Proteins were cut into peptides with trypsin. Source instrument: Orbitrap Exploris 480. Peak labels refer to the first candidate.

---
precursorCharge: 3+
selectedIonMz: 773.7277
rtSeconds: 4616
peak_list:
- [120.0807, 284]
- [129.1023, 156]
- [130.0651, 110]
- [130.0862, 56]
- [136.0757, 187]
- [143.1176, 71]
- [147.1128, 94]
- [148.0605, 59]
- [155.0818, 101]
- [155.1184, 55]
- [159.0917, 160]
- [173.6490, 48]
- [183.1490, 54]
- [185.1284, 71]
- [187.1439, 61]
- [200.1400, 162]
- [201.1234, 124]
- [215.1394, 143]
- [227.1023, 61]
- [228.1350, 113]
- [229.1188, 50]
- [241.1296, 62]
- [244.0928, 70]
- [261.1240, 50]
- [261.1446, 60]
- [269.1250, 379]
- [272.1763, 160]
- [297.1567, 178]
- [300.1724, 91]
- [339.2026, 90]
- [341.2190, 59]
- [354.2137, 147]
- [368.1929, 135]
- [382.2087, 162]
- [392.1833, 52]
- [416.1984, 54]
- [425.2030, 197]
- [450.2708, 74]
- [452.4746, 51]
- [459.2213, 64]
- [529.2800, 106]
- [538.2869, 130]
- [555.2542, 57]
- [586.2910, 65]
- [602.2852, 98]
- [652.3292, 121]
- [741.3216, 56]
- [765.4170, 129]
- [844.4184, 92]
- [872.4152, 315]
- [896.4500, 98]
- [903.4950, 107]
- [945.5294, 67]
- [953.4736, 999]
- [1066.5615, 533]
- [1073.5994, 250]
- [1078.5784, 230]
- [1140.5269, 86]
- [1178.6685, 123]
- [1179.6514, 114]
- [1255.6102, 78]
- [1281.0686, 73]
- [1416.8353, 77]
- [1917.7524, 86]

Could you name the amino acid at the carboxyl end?
K, lysine.

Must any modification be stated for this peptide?
No, none.

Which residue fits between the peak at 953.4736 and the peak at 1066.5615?
Delta = 113.0879; match: leucine or isoleucine (L/I) (residue mass 113.0841).

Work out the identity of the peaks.
129.1023 -> y1-H2O, 130.0862 -> y1-NH3, 136.0757 -> immonium Y, 147.1128 -> y1, 155.0818 -> PG internal, 159.0917 -> immonium W, 185.1284 -> IA internal, 200.1400 -> NI-CO internal, 228.1350 -> NI internal, 269.1250 -> PGN internal, 272.1763 -> a2, 300.1724 -> b2, 341.2190 -> NII internal, 382.2087 -> IPGN internal, 392.1833 -> IYD internal, 416.1984 -> GMIN internal, 425.2030 -> y3, 538.2869 -> y4, 652.3292 -> y5, 741.3216 -> b7-H2O, 765.4170 -> y6, 844.4184 -> a8, 872.4152 -> b8, 896.4500 -> y7, 953.4736 -> y8, 1066.5615 -> y9, 1140.5269 -> b11, 1179.6514 -> y10

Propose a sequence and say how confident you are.
1) WIADESGIPGNIIGMINIYDK - 99%